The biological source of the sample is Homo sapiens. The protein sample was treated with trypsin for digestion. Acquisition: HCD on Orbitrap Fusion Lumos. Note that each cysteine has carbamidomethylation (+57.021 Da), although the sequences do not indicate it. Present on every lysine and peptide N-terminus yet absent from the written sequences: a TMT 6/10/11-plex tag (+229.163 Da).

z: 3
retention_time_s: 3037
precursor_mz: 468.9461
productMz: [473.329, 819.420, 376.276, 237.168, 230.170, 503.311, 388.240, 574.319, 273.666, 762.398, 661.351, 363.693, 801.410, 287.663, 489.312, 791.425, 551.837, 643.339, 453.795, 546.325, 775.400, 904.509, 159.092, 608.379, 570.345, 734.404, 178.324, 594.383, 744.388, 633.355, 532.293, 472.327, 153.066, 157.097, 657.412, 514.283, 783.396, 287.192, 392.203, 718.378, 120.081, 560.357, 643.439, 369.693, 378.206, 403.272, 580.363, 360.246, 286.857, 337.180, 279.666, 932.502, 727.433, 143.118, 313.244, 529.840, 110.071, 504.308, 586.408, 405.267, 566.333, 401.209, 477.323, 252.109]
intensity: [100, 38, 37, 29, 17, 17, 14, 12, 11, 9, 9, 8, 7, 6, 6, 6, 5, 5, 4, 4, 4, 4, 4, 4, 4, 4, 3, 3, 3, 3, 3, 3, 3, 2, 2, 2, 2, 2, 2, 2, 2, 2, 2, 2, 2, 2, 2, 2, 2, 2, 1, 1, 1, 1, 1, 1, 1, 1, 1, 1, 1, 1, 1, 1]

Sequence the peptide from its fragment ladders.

The neutral mass is 1403.816 Da for the 3+ precursor at m/z 468.9461.

y series, reading in from the C-terminus, initial value water plus a proton (19.018):
y1 376.276: +357.258 = K(+229.16)
y2 473.329: +97.053 = P
y3 586.408: +113.079 = L/I
y4 643.439: +57.031 = G
MH+ exceeds the last y ion by 761.38, corresponding to a stretch that the mass alone does not identify

Reading from the N-terminal end, the b series starts at a proton (1.007):
b1 287.192: +286.185 = G with the terminal +229.16
b2 388.240: +101.048 = T
b3 574.319: +186.079 = W
b4 661.351: +87.032 = S
b5 762.398: +101.047 = T
b6 819.420: +57.022 = G
b7 932.502: +113.082 = L/I
Step from the last b ion to MH+ less water: 454.31 = a gap, perhaps K(+229.16) + P

The matched peptide is GTWSTGLPK, calculated mass 1403.818 Da. These steps cannot tell L from I.

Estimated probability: 0.99
Peak identities: immonium W 159.092, tag ion 230.170, y2^2 237.168, b1 287.192, a2 360.246, y1 376.276, b2 388.240, y2 473.329, a3 546.325, b3 574.319, y3 586.408, a4 633.355, b4-H2O 643.339, y4 643.439, b4 661.351, a5 734.404, b5-H2O 744.388, b5 762.398, a6 791.425, b6-H2O 801.410, b6 819.420, a7 904.509, b7 932.502